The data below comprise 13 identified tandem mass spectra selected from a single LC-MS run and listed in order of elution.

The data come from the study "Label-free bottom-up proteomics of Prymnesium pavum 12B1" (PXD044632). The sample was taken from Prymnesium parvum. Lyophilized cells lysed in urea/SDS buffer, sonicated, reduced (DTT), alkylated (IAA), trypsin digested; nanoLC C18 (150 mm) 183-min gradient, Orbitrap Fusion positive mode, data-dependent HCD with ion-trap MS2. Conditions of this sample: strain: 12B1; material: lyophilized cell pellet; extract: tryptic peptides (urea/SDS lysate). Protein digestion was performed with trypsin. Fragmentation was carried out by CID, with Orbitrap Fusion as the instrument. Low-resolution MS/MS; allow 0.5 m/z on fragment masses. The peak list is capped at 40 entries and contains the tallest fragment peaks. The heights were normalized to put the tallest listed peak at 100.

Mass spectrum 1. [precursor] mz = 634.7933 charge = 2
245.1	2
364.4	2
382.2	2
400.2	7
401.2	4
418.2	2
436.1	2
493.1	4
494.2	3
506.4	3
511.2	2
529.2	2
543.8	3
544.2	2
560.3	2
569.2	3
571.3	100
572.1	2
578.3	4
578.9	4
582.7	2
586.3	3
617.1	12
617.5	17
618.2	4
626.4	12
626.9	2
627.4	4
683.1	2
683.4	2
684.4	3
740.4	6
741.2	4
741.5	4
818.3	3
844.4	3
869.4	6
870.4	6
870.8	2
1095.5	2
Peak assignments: {"683.4": "y7", "586.3": "b7"}
Leading candidate: GGPSTEGGPEGPAR
Confidence: high
Monoisotopic mass: 1267.5793 Da
Measured neutral mass: 1267.572 Da

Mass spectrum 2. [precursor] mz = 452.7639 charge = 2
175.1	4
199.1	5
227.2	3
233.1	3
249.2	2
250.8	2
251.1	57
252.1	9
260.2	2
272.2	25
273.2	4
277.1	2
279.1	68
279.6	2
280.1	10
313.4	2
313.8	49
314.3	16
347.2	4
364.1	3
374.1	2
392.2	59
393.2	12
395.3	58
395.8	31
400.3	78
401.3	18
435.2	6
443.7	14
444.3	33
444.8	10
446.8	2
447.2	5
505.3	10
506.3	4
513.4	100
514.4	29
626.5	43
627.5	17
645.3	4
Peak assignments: {"175.1": "y1", "272.2": "y2", "400.3": "y3", "513.4": "y4", "626.5": "y5", "313.8": "y5²⁺", "395.3": "y6²⁺", "279.1": "b2", "392.2": "b3", "505.3": "b4", "374.1": "b3-H2O", "251.1": "a2", "443.7": "prec-H2O²⁺", "393.2": "b3 isotope", "401.3": "y3 isotope", "506.3": "b4 isotope", "514.4": "y4 isotope", "627.5": "y5 isotope"}
Leading candidate: DYLIKPR
Confidence: very high
Monoisotopic mass: 903.5178 Da
Measured neutral mass: 903.513 Da

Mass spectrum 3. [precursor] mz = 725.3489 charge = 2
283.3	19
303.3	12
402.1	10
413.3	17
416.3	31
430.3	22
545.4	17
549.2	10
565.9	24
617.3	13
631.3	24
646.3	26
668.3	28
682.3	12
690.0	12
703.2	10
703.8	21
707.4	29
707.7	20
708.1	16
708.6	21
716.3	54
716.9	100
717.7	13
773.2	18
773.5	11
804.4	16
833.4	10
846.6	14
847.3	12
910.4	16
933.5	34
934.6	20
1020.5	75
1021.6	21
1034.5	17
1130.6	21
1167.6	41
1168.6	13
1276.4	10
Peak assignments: {"303.3": "y2", "416.3": "y3", "545.4": "y4", "646.3": "y5", "846.6": "y7", "933.5": "y8", "1020.5": "y9", "1167.6": "y10", "668.3": "y12²⁺", "283.3": "b3", "430.3": "b4", "804.4": "b8", "1034.5": "b10", "413.3": "b4-NH3", "1130.6": "b11-NH3", "402.1": "a4", "716.3": "prec-H2O²⁺", "934.6": "y8 isotope", "1021.6": "y9 isotope", "1168.6": "y10 isotope"}
Leading candidate: NPAFSSEATELQR
Confidence: very high
Monoisotopic mass: 1448.6896 Da
Measured neutral mass: 1448.683 Da

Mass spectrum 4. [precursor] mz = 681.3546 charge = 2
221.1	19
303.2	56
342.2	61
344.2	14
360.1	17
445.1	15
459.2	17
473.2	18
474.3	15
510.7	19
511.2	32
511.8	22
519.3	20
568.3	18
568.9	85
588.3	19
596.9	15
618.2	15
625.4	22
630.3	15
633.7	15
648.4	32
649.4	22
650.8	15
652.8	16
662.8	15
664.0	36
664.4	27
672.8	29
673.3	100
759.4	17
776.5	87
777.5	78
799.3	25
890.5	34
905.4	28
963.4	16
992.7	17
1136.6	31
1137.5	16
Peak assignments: {"303.2": "y2", "519.3": "y4", "648.4": "y5", "776.5": "y6", "511.2": "y8²⁺", "342.2": "b3", "473.2": "b4", "630.3": "y5-H2O", "759.4": "y6-NH3", "568.3": "b5-H2O or y9²⁺", "673.3": "prec-NH3²⁺"}
Leading candidate: LLDMLQESEKR
Confidence: very high
Monoisotopic mass: 1360.7021 Da
Measured neutral mass: 1360.695 Da

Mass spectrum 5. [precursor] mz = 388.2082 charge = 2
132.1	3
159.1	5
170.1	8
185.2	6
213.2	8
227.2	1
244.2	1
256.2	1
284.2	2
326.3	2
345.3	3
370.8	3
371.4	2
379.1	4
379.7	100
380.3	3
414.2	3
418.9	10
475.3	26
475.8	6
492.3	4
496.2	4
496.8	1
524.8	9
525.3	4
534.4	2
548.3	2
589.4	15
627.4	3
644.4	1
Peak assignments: {"244.2": "y2", "475.3": "b5", "627.4": "y7-NH3", "379.7": "prec-H2O²⁺"}
Leading candidate: MGTKGGPK
Confidence: high
Monoisotopic mass: 774.4058 Da
Measured neutral mass: 774.402 Da

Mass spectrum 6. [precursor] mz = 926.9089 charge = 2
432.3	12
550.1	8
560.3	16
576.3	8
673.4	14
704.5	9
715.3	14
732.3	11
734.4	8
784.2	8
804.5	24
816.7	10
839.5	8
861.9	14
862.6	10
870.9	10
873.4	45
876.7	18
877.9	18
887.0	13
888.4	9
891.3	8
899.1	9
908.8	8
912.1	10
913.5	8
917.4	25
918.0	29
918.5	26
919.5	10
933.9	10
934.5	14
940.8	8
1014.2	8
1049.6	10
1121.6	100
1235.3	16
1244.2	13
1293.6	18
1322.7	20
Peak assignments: {"432.3": "y3", "560.3": "y5", "673.4": "y6", "804.5": "y7", "1121.6": "y10", "1322.7": "y12", "732.3": "b7", "1049.6": "b10", "1293.6": "b12", "715.3": "b7-NH3", "918.0": "prec-H2O²⁺"}
Leading candidate: LGEC(+57.02)ASNPGYMLGAC(+57.02)PR
Confidence: high
Monoisotopic mass: 1851.8066 Da
Measured neutral mass: 1851.803 Da

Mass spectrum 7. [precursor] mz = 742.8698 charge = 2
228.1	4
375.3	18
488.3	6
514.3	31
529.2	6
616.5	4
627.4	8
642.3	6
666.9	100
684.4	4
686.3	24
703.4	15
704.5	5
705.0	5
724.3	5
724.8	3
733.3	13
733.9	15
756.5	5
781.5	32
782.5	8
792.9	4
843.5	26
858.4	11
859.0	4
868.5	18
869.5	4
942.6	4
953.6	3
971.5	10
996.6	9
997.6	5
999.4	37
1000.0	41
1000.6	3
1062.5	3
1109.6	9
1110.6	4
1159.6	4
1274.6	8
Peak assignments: {"514.3": "y4", "627.4": "y5", "756.5": "y6", "843.5": "y7", "942.6": "y8", "999.4": "y9", "1159.6": "y10", "1274.6": "y11", "686.3": "y12²⁺", "642.3": "b6", "858.4": "b8", "971.5": "b9", "953.6": "b9-H2O", "733.9": "prec-H2O²⁺"}
Leading candidate: LPDC(+57.02)GVSEIPLER
Confidence: very high
Monoisotopic mass: 1483.7341 Da
Measured neutral mass: 1483.725 Da

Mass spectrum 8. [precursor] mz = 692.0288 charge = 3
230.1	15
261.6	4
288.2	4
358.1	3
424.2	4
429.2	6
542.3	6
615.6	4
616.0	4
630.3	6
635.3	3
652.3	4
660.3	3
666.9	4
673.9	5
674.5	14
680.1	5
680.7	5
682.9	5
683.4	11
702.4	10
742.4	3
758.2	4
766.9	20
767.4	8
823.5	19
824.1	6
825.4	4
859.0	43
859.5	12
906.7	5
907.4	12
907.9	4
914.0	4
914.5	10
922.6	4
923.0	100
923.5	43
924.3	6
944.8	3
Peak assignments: {"630.3": "y5", "666.9": "y11²⁺", "702.4": "y12²⁺", "766.9": "y13²⁺", "823.5": "y14²⁺", "859.0": "y15²⁺", "923.0": "y16²⁺", "230.1": "b2", "358.1": "b3", "429.2": "b4", "542.3": "b5", "742.4": "b7"}
Leading candidate: TQQAIEAIYQGLKPQEEK
Confidence: high
Monoisotopic mass: 2073.0742 Da
Measured neutral mass: 2073.065 Da

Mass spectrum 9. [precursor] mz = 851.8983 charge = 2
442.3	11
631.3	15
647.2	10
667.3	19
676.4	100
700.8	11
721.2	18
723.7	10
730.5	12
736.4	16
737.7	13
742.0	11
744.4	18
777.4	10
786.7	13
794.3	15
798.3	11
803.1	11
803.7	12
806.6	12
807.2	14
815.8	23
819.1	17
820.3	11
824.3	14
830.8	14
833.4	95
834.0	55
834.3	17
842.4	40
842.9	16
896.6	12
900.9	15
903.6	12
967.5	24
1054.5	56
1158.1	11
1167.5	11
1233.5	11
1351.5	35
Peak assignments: {"896.6": "y7", "967.5": "y8", "1054.5": "y9", "1167.5": "y10", "1351.5": "y12", "676.4": "y12²⁺", "742.0": "y13²⁺", "736.4": "b7", "807.2": "b8", "777.4": "y6-H2O", "631.3": "b6-H2O", "842.9": "prec-H2O²⁺"}
Leading candidate: YGMPSISATDQEYLK
Confidence: high
Monoisotopic mass: 1701.7920 Da
Measured neutral mass: 1701.782 Da

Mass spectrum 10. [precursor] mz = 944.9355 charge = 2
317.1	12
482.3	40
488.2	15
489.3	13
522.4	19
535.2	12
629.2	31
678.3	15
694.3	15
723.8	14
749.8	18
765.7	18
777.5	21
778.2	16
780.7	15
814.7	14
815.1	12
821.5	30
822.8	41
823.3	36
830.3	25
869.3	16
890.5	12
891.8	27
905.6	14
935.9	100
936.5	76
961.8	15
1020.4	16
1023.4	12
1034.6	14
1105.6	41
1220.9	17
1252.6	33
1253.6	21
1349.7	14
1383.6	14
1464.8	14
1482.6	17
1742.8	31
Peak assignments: {"522.4": "y4", "678.3": "y5", "777.5": "y6", "905.6": "y7", "1034.6": "y8", "1105.6": "y9", "1220.9": "y10", "1383.6": "y11", "822.8": "y13²⁺", "1482.6": "b12", "1742.8": "b14", "488.2": "b4-H2O", "1349.7": "b11-H2O", "1464.8": "b12-H2O", "935.9": "prec-H2O²⁺"}
Leading candidate: EDNFYDAEQVRDFLK
Confidence: very high
Monoisotopic mass: 1887.8639 Da
Measured neutral mass: 1887.856 Da

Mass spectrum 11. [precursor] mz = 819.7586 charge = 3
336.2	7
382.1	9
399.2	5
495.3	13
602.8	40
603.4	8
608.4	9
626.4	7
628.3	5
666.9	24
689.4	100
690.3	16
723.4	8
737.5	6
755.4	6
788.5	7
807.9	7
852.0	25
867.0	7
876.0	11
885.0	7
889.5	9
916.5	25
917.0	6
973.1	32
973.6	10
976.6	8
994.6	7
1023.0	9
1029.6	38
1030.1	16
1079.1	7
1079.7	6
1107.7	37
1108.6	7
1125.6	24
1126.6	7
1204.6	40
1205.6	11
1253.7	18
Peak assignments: {"689.4": "y6", "788.5": "y7", "889.5": "y8", "1204.6": "y11", "602.8": "y11²⁺", "723.4": "y13²⁺", "852.0": "y16²⁺", "916.5": "y17²⁺", "973.1": "y18²⁺", "1029.6": "y19²⁺", "1079.1": "y20²⁺", "626.4": "b6", "755.4": "b7", "1125.6": "b11", "1253.7": "b12", "885.0": "b17²⁺", "382.1": "b4-H2O", "495.3": "b5-H2O", "608.4": "b6-H2O", "737.5": "b7-H2O", "994.6": "b10-H2O", "876.0": "b17-H2O²⁺", "666.9": "y12²⁺ or b13-H2O²⁺", "1107.7": "y21²⁺ or y10", "690.3": "y6 isotope", "1126.6": "b11 isotope", "1205.6": "y11 isotope"}
Leading candidate: ENGVLLEGSLLKPSMTVPGVEC(+57.02)K
Confidence: very high
Monoisotopic mass: 2456.2655 Da
Measured neutral mass: 2456.254 Da

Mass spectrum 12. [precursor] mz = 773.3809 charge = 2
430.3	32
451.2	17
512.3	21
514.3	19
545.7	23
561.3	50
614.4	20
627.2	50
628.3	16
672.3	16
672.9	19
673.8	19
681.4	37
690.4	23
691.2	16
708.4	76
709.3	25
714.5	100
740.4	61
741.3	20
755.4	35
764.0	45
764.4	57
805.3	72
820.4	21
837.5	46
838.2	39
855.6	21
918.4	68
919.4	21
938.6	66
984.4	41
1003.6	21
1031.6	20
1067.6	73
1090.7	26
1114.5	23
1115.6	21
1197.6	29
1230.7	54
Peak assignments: {"512.3": "y4", "708.4": "y6", "837.5": "y7", "938.6": "y8", "1067.6": "y9", "1230.7": "y10", "681.4": "y11²⁺", "672.3": "y11-H2O²⁺", "451.2": "a4", "820.4": "y7-NH3 or b7-H2O", "764.4": "prec-H2O²⁺"}
Leading candidate: ALMYETEPVFFAK
Confidence: very high
Monoisotopic mass: 1544.7585 Da
Measured neutral mass: 1544.747 Da

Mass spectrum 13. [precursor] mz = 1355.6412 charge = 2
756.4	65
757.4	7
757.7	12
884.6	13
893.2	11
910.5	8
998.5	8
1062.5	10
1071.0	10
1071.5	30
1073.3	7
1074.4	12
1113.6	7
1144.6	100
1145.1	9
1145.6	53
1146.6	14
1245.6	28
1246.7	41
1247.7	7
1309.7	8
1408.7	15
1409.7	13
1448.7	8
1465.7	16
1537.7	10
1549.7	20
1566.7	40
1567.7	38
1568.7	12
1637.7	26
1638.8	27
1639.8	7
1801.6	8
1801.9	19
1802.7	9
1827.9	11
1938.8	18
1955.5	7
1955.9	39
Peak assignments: {"756.4": "y7", "884.6": "y8", "1144.6": "y10", "1245.6": "y11", "1408.7": "y12", "1637.7": "y14", "1071.0": "y18²⁺", "910.5": "b8", "1073.3": "b9", "1465.7": "b12", "1566.7": "b13", "1448.7": "b12-NH3", "1549.7": "b13-NH3", "757.4": "y7 isotope", "1409.7": "y12 isotope", "1567.7": "b13 isotope", "1638.8": "y14 isotope"}
Leading candidate: NVLENPGWYTQYTPYQPEVAQGR
Confidence: high
Monoisotopic mass: 2709.2823 Da
Measured neutral mass: 2709.268 Da